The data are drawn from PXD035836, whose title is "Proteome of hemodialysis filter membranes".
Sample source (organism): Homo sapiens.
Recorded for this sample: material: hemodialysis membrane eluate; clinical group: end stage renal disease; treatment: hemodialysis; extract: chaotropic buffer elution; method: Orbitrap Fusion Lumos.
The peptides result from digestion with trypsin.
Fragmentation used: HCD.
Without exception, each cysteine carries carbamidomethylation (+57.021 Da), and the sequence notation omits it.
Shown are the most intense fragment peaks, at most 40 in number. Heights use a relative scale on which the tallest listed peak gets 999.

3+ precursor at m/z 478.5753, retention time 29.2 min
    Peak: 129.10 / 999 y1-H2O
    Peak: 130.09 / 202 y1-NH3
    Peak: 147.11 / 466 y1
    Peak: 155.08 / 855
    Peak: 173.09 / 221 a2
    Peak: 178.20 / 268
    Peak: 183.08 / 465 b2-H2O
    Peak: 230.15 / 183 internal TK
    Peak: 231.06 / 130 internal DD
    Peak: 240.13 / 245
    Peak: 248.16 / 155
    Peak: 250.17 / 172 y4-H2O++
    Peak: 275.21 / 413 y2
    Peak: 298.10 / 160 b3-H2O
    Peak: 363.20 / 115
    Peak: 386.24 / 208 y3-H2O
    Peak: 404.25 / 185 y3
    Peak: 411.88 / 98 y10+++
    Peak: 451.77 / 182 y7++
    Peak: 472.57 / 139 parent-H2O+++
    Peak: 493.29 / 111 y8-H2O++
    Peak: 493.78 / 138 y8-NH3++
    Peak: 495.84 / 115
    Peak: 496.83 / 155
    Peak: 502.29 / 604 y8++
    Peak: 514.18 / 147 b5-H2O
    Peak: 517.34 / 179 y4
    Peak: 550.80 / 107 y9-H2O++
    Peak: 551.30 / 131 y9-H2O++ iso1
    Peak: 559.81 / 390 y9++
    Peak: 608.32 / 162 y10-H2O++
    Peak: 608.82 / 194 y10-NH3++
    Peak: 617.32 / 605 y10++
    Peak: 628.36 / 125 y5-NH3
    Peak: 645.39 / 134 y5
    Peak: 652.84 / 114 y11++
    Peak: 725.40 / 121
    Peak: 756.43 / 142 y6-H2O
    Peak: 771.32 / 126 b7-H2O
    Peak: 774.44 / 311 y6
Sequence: EADDTKEQIEKK (0.99)
PTMs: none | Elemental formula: C59H100N16O25 | Calculated monoisotopic mass: 1432.7046 Da | Mass error: -0.3 ppm | Protein: Spectrin alpha chain, erythrocytic 1 (SPTA1, P02549) | Protein positions: 1191-1202 | Precursor neutral mass: 1432.704 Da | Stretches of unproven order: none